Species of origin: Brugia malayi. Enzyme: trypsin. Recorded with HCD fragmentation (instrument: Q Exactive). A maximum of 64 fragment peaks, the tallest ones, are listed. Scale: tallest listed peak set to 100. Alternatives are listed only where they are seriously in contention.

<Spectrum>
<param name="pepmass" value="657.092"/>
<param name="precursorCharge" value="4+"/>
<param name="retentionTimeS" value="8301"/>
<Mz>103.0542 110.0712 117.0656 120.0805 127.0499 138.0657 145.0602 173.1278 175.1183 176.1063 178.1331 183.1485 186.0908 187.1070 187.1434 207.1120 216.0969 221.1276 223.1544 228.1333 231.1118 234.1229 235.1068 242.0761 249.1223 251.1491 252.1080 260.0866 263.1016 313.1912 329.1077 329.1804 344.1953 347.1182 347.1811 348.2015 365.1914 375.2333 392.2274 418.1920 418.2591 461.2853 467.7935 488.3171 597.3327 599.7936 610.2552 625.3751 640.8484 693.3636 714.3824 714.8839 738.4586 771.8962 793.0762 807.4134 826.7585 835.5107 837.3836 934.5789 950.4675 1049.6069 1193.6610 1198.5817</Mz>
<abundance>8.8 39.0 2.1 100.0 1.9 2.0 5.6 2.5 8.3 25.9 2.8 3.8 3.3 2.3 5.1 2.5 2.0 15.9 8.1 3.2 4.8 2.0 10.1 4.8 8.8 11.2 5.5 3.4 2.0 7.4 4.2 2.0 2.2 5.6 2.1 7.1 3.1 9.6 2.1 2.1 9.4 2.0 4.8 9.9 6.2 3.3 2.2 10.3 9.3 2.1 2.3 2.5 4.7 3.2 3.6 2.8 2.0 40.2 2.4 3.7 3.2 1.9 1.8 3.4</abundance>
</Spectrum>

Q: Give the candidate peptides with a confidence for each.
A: FTINLHNTAADFSGSDVPLHISIR (very high, 99%)

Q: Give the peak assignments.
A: 110.0712 -> immonium H, 117.0656 -> SG-CO internal, 120.0805 -> immonium F, 127.0499 -> SG-H2O internal, 145.0602 -> SG internal, 175.1183 -> y(1), 207.1120 -> FS-CO internal, 216.0969 -> NT internal, 221.1276 -> a(2), 223.1544 -> LH-CO internal, 228.1333 -> IN internal, 231.1118 -> b(2)-H2O, 235.1068 -> FS internal, 242.0761 -> GSD-H2O internal, 249.1223 -> b(2), 251.1491 -> LH internal, 252.1080 -> HN internal, 260.0866 -> GSD internal, 263.1016 -> DF internal, 313.1912 -> y(5)++, 329.1804 -> TIN internal, 344.1953 -> b(3)-H2O, 347.1182 -> SGSD internal, 348.2015 -> PLH internal, 365.1914 -> NLH internal, 375.2333 -> y(3), 418.2591 -> y(7)++, 461.2853 -> PLHI internal, 467.7935 -> y(8)++, 488.3171 -> y(4), 597.3327 -> y(11)++, 599.7936 -> b(11)++, 625.3751 -> y(5), 640.8484 -> y(12)++, 714.3824 -> y(13)++, 714.8839 -> y(13)++ M+1, 738.4586 -> y(6), 771.8962 -> y(14)++, 793.0762 -> y(22)+++, 807.4134 -> y(15)++, 826.7585 -> y(23)+++, 835.5107 -> y(7), 837.3836 -> b(16)-H2O++, 934.5789 -> y(8), 1049.6069 -> y(9), 1193.6610 -> y(11), 1198.5817 -> b(11)

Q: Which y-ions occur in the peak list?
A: y1, y3, y4, y5, y6, y7, y8, y9, y11, y12, y13, y14, y15, y22 and y23.

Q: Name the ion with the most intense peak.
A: The signal at m/z 120.0805 is annotated immonium F: the immonium ion of phenylalanine.

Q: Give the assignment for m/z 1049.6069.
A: m/z 1049.6069, ion y(9), the last 9 residues (DVPLHISIR), charge 1+.

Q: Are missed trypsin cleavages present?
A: Zero missed sites.